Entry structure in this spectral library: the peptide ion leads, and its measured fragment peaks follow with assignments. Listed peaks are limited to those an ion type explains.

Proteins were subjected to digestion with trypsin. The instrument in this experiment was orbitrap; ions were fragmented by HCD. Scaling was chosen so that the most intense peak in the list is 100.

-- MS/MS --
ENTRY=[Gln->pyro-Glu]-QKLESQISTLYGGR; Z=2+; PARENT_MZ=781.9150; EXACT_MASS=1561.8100
mz=1323.696 | RelativeIntensity=13.8 | label=y12
mz=1210.612 | RelativeIntensity=45.5 | label=y11
mz=1192.600 | RelativeIntensity=9.2 | label=y11-H2O
mz=1081.569 | RelativeIntensity=78.9 | label=y10
mz=1064.548 | RelativeIntensity=9.2 | label=y10-NH3
mz=994.539 | RelativeIntensity=32.2 | label=y9
mz=977.511 | RelativeIntensity=8.5 | label=y9-NH3
mz=866.479 | RelativeIntensity=57.4 | label=y8
mz=753.392 | RelativeIntensity=100.0 | label=y7
mz=697.356 | RelativeIntensity=7.8 | label=b6
mz=666.362 | RelativeIntensity=21.4 | label=y6
mz=569.297 | RelativeIntensity=8.0 | label=b5
mz=565.313 | RelativeIntensity=15.2 | label=y5
mz=551.287 | RelativeIntensity=6.8 | label=b5-H2O
mz=482.263 | RelativeIntensity=19.5 | label=b4
mz=464.255 | RelativeIntensity=9.2 | label=b4-H2O
mz=454.269 | RelativeIntensity=8.5 | label=a4
mz=452.227 | RelativeIntensity=27.4 | label=y4
mz=435.200 | RelativeIntensity=10.6 | label=y4-NH3
mz=353.220 | RelativeIntensity=51.9 | label=b3
mz=335.210 | RelativeIntensity=44.4 | label=b3-H2O
mz=329.183 | RelativeIntensity=6.9 | label=internal SQI
mz=325.225 | RelativeIntensity=12.4 | label=a3
mz=289.163 | RelativeIntensity=23.9 | label=y3
mz=272.139 | RelativeIntensity=6.9 | label=y3-NH3
mz=243.135 | RelativeIntensity=14.6 | label=internal LE
mz=240.136 | RelativeIntensity=71.8 | label=b2
mz=222.125 | RelativeIntensity=15.1 | label=b2-H2O
mz=216.099 | RelativeIntensity=39.7 | label=internal SQ
mz=215.140 | RelativeIntensity=12.5 | label=internal TL
mz=201.125 | RelativeIntensity=8.9 | label=internal IS
mz=198.089 | RelativeIntensity=8.3 | label=internal SQ-H2O
mz=175.120 | RelativeIntensity=31.2 | label=y1
mz=158.093 | RelativeIntensity=8.9 | label=y1-NH3
mz=136.076 | RelativeIntensity=42.2 | label=immonium Y
mz=101.071 | RelativeIntensity=16.8 | label=immonium Q
ID confidence: confident

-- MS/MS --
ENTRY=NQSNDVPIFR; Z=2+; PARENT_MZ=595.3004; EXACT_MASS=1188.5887
mz=1058.537 | RelativeIntensity=6.5 | label=y9-NH3
mz=947.500 | RelativeIntensity=64.1 | label=y8
mz=860.466 | RelativeIntensity=24.6 | label=y7
mz=746.425 | RelativeIntensity=16.1 | label=y6
mz=631.396 | RelativeIntensity=46.7 | label=y5
mz=532.327 | RelativeIntensity=100.0 | label=y4
mz=515.301 | RelativeIntensity=19.6 | label=y4-NH3
mz=435.274 | RelativeIntensity=6.3 | label=y3
mz=322.189 | RelativeIntensity=10.9 | label=y2
mz=317.111 | RelativeIntensity=9.4 | label=internal SND
mz=305.162 | RelativeIntensity=12.5 | label=y2-NH3
mz=243.110 | RelativeIntensity=25.6 | label=b2
mz=226.084 | RelativeIntensity=26.0 | label=b2-NH3
mz=175.120 | RelativeIntensity=39.4 | label=y1
mz=120.081 | RelativeIntensity=24.6 | label=immonium F
mz=101.071 | RelativeIntensity=14.0 | label=immonium Q
ID confidence: confident

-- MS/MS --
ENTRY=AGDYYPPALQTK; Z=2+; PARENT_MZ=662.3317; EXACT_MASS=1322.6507
mz=917.517 | RelativeIntensity=6.2 | label=y8
mz=754.451 | RelativeIntensity=88.7 | label=y7
mz=736.441 | RelativeIntensity=4.9 | label=y7-H2O
mz=657.397 | RelativeIntensity=24.5 | label=y6
mz=608.344 | RelativeIntensity=4.4 | label=internal PPALQT
mz=507.293 | RelativeIntensity=10.3 | label=internal PPALQ
mz=489.309 | RelativeIntensity=5.8 | label=y4
mz=410.242 | RelativeIntensity=5.6 | label=internal PALQ
mz=407.159 | RelativeIntensity=9.6 | label=b4
mz=379.238 | RelativeIntensity=8.6 | label=internal PPAL
mz=379.164 | RelativeIntensity=18.7 | label=a4
mz=377.729 | RelativeIntensity=6.0 | label=y7 2+
mz=376.221 | RelativeIntensity=5.2 | label=y3
mz=359.195 | RelativeIntensity=4.2 | label=y3-NH3
mz=336.122 | RelativeIntensity=5.3 | label=internal GDY
mz=282.182 | RelativeIntensity=3.5 | label=internal PAL
mz=279.100 | RelativeIntensity=4.0 | label=internal DY
mz=266.152 | RelativeIntensity=5.9 | label=internal PPA
mz=251.104 | RelativeIntensity=13.4 | label=internal DY-CO
mz=248.162 | RelativeIntensity=6.0 | label=y2
mz=244.094 | RelativeIntensity=45.0 | label=b3
mz=169.098 | RelativeIntensity=6.7 | label=internal PA
mz=147.114 | RelativeIntensity=14.5 | label=y1
mz=136.077 | RelativeIntensity=100.0 | label=immonium Y
mz=130.087 | RelativeIntensity=9.1 | label=y1-NH3
mz=129.103 | RelativeIntensity=28.4 | label=y1-H2O
mz=129.067 | RelativeIntensity=8.2 | label=b2
mz=101.072 | RelativeIntensity=7.7 | label=a2
ID confidence: confident

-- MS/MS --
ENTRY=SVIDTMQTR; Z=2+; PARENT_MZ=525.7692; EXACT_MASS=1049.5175
mz=864.431 | RelativeIntensity=49.6 | label=y7
mz=846.420 | RelativeIntensity=3.2 | label=y7-H2O
mz=751.345 | RelativeIntensity=59.3 | label=y6
mz=733.334 | RelativeIntensity=5.6 | label=y6-H2O
mz=636.317 | RelativeIntensity=38.3 | label=y5
mz=618.306 | RelativeIntensity=1.4 | label=y5-H2O
mz=535.269 | RelativeIntensity=9.3 | label=y4
mz=404.228 | RelativeIntensity=6.1 | label=y3
mz=387.201 | RelativeIntensity=4.0 | label=y3-NH3
mz=361.156 | RelativeIntensity=1.8 | label=internal TMQ
mz=330.168 | RelativeIntensity=4.1 | label=internal IDT
mz=312.158 | RelativeIntensity=1.6 | label=internal IDT-H2O
mz=276.168 | RelativeIntensity=4.0 | label=y2
mz=260.108 | RelativeIntensity=2.2 | label=internal MQ
mz=259.142 | RelativeIntensity=2.5 | label=y2-NH3
mz=229.120 | RelativeIntensity=6.4 | label=internal ID
mz=217.083 | RelativeIntensity=2.4 | label=internal DT
mz=201.125 | RelativeIntensity=4.9 | label=internal ID-CO
mz=187.109 | RelativeIntensity=29.4 | label=b2
mz=175.120 | RelativeIntensity=10.7 | label=y1
mz=159.114 | RelativeIntensity=100.0 | label=a2
mz=158.093 | RelativeIntensity=2.6 | label=y1-NH3
mz=104.053 | RelativeIntensity=2.2 | label=immonium M
mz=101.071 | RelativeIntensity=3.8 | label=immonium Q
ID confidence: confident

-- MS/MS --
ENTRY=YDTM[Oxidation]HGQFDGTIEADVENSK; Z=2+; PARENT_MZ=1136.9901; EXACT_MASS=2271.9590
mz=1698.683 | RelativeIntensity=17.4 | label=b15 iso1
mz=1697.668 | RelativeIntensity=14.3 | label=b15
mz=1633.695 | RelativeIntensity=28.7 | label=b15-CH4SO
mz=1609.730 | RelativeIntensity=22.6 | label=y15
mz=1511.637 | RelativeIntensity=13.9 | label=b13
mz=1424.678 | RelativeIntensity=14.6 | label=y13
mz=1382.590 | RelativeIntensity=10.9 | label=b12
mz=1269.492 | RelativeIntensity=16.5 | label=b11
mz=1260.590 | RelativeIntensity=11.6 | label=y12-NH3
mz=1251.494 | RelativeIntensity=12.3 | label=b11-H2O
mz=1162.567 | RelativeIntensity=27.7 | label=y11
mz=1111.422 | RelativeIntensity=15.1 | label=b9
mz=1047.420 | RelativeIntensity=20.7 | label=b9-CH4SO
mz=1004.505 | RelativeIntensity=12.6 | label=y9
mz=891.408 | RelativeIntensity=25.3 | label=y8
mz=874.395 | RelativeIntensity=14.6 | label=y8-NH3
mz=873.911 | RelativeIntensity=13.3 | label=y16 2+
mz=849.325 | RelativeIntensity=13.2 | label=b7
mz=785.325 | RelativeIntensity=27.2 | label=b7-CH4SO
mz=762.368 | RelativeIntensity=24.1 | label=y7
mz=721.259 | RelativeIntensity=13.5 | label=b6
mz=691.326 | RelativeIntensity=28.4 | label=y6
mz=674.304 | RelativeIntensity=11.8 | label=y6-NH3
mz=664.239 | RelativeIntensity=14.5 | label=b5
mz=657.264 | RelativeIntensity=13.5 | label=b6-CH4SO
mz=636.248 | RelativeIntensity=34.7 | label=a5
mz=626.245 | RelativeIntensity=15.5 | label=b11-H2O 2+
mz=576.301 | RelativeIntensity=71.9 | label=y5
mz=509.174 | RelativeIntensity=10.8 | label=b4-H2O
mz=477.234 | RelativeIntensity=53.7 | label=y4
mz=460.205 | RelativeIntensity=15.7 | label=y4-NH3
mz=459.222 | RelativeIntensity=31.1 | label=y4-H2O
mz=415.187 | RelativeIntensity=13.6 | label=internal EADV
mz=380.145 | RelativeIntensity=19.1 | label=b3
mz=362.137 | RelativeIntensity=15.9 | label=b3-H2O
mz=348.190 | RelativeIntensity=84.8 | label=y3
mz=331.162 | RelativeIntensity=29.0 | label=y3-NH3
mz=323.147 | RelativeIntensity=12.0 | label=internal HGQ
mz=286.139 | RelativeIntensity=10.7 | label=internal ADV
mz=279.098 | RelativeIntensity=25.0 | label=b2
mz=243.135 | RelativeIntensity=10.8 | label=internal IE
mz=234.146 | RelativeIntensity=100.0 | label=y2
mz=216.135 | RelativeIntensity=21.8 | label=y2-H2O
mz=195.088 | RelativeIntensity=13.1 | label=internal HG
mz=147.113 | RelativeIntensity=35.9 | label=y1
mz=136.076 | RelativeIntensity=20.0 | label=immonium Y
mz=130.087 | RelativeIntensity=15.6 | label=y1-NH3
mz=129.103 | RelativeIntensity=30.1 | label=y1-H2O
mz=110.072 | RelativeIntensity=69.5 | label=immonium H
ID confidence: confident

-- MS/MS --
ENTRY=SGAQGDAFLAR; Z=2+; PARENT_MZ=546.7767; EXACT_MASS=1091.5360
mz=948.496 | RelativeIntensity=5.6 | label=y9
mz=877.457 | RelativeIntensity=27.6 | label=y8
mz=860.430 | RelativeIntensity=34.4 | label=y8-NH3
mz=749.398 | RelativeIntensity=100.0 | label=y7
mz=692.377 | RelativeIntensity=20.6 | label=y6
mz=577.349 | RelativeIntensity=44.3 | label=y5
mz=506.311 | RelativeIntensity=19.8 | label=y4
mz=430.227 | RelativeIntensity=14.6 | label=y8-H2O 2+
mz=391.162 | RelativeIntensity=5.8 | label=internal GDAF
mz=359.242 | RelativeIntensity=17.2 | label=y3
mz=342.215 | RelativeIntensity=5.1 | label=y3-NH3
mz=327.132 | RelativeIntensity=6.0 | label=b4-NH3
mz=246.158 | RelativeIntensity=16.3 | label=y2
mz=244.093 | RelativeIntensity=9.2 | label=internal GDA
mz=229.132 | RelativeIntensity=5.9 | label=y2-NH3
mz=216.099 | RelativeIntensity=25.1 | label=b3
mz=200.104 | RelativeIntensity=14.3 | label=internal AQ
mz=198.089 | RelativeIntensity=5.4 | label=b3-H2O
mz=185.130 | RelativeIntensity=10.9 | label=internal LA
mz=175.120 | RelativeIntensity=37.7 | label=y1
mz=158.093 | RelativeIntensity=7.6 | label=y1-NH3
mz=157.134 | RelativeIntensity=12.6 | label=internal LA-CO
mz=145.061 | RelativeIntensity=62.6 | label=b2
mz=129.067 | RelativeIntensity=9.5 | label=internal GA
mz=120.081 | RelativeIntensity=34.5 | label=immonium F
mz=117.066 | RelativeIntensity=15.0 | label=a2
mz=101.071 | RelativeIntensity=39.9 | label=immonium Q
ID confidence: confident